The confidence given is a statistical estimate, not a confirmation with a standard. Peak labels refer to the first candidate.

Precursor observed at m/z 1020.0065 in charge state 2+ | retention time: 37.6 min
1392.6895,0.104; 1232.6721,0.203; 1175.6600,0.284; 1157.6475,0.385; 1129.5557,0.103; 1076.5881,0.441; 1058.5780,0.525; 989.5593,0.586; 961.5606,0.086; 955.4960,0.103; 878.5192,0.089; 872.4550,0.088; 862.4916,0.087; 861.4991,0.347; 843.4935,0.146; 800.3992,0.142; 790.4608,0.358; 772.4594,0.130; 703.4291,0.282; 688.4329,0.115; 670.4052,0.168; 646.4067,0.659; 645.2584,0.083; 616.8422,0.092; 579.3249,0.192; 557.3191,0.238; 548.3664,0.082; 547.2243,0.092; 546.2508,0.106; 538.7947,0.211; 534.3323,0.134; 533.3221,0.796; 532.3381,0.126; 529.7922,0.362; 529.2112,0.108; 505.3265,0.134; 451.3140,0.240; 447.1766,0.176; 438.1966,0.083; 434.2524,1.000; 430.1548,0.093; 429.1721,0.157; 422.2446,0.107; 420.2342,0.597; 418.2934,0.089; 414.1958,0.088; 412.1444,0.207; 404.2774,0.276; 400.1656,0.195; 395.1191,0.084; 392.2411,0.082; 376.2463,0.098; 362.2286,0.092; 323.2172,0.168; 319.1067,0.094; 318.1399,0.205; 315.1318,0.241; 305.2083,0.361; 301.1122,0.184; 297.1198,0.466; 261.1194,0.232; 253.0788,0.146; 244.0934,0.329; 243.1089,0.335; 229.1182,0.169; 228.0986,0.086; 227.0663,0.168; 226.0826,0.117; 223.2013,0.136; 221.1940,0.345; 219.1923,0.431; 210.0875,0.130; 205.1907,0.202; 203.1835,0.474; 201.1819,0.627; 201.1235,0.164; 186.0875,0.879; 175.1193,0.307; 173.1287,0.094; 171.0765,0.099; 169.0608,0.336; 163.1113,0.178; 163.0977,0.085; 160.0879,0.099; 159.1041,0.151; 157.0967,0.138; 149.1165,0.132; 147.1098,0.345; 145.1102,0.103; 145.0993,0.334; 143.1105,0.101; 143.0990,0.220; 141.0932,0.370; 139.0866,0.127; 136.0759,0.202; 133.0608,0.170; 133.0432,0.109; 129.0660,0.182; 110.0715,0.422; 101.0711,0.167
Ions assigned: y1 at 133.0608, y2 at 261.1194, y3 at 318.1399, y5 at 546.2508, b1 at 434.2524, b2 at 533.3221, b3 at 646.4067, b4 at 703.4291, b5 at 790.4608, b6 at 861.4991, b7 at 989.5593, b8 at 1076.5881, b9 at 1175.6600, b10 at 1232.6721, y2-18 at 243.1089, y2-17 at 244.0934, y3-17 at 301.1122, y4-18 at 429.1721, y4-17 at 430.1548, b5-18 at 772.4594, b6-18 at 843.4935, b8-18 at 1058.5780, b9-18 at 1157.6475, a2 at 505.3265, a7 at 961.5606, int. EGQ-18 at 297.1198, int. EGQ at 315.1318, int. GC[+57.0215]T at 319.1067, int. VEGQ at 414.1958, imm. Q at 101.0711, imm. C(cam) at 133.0432
Ranking:
1) [+304.2054]-EVLGSAQSVGC[+57.0215]TVEGQN [confident]
Formula: C76[13C]7H139N24[15N]O32S; Mass error: +2.0 ppm; Intensity explained: 41%; Cleavages seen: 14 of 16; Species: Penaeus vannamei; Residues whose order the peaks leave open: C11-T12, V13-E14

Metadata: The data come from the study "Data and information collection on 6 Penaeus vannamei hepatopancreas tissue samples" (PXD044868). Sample origin: Penaeus vannamei. Conditions of this sample: material: hepatopancreas; treatment: white spot syndrome virus infection; time: 12 h post infection. The protein sample was treated with trypsin for digestion. Spectra were acquired on Q Exactive HF.